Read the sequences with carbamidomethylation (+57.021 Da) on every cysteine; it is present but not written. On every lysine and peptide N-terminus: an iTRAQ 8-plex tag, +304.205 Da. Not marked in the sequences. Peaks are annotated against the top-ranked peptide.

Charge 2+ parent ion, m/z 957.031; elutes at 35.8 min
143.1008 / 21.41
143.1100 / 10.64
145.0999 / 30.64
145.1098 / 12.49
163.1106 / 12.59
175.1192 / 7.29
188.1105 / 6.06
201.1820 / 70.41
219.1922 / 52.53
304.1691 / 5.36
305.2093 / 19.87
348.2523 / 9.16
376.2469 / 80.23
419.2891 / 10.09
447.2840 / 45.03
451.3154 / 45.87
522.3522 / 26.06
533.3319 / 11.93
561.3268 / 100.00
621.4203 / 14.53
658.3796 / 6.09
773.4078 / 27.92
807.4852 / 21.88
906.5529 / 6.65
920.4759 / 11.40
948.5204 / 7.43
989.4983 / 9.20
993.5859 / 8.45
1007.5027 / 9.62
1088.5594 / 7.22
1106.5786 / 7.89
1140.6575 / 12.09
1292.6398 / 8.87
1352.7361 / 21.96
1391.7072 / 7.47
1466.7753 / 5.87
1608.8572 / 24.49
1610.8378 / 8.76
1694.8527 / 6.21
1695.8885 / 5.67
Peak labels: y1 +K = 451.3154, y2 +A = 522.3522, y3 +V = 621.4203, y5 +GE = 807.4852, y6 +V = 906.5529, y7 +S = 993.5859, y8 +F = 1140.6575, y10 +PD = 1352.7361, y11 +N = 1466.7753, b1 +A = 376.2469, b2 +A = 447.2840, b3 +N = 561.3268, b4 +P = 658.3796, b5 +D = 773.4078, b6 +F = 920.4759, b7 +S = 1007.5027, b8 +V = 1106.5786, b10 +GE = 1292.6398, b11 +V = 1391.7072, b7-H2O = 989.4983, b8-H2O = 1088.5594, a1 = 348.2523, a2 = 419.2891, a3 = 533.3319, precursor-NH3 2+ = 948.5204, whole tag = 305.2093
What it could be:
1. AANPDFSVGEVAK	very strong
Matched intensity: 66%; Bond coverage: 11 of 12; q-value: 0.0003; Order not shown by the fragments: G9-E10

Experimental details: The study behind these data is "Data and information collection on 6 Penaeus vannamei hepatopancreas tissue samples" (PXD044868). The analysed material came from Penaeus vannamei. Sample details: material: hepatopancreas; treatment: white spot syndrome virus infection; time: 12 h post infection. Digestion: trypsin. The mass spectrometer was Q Exactive HF.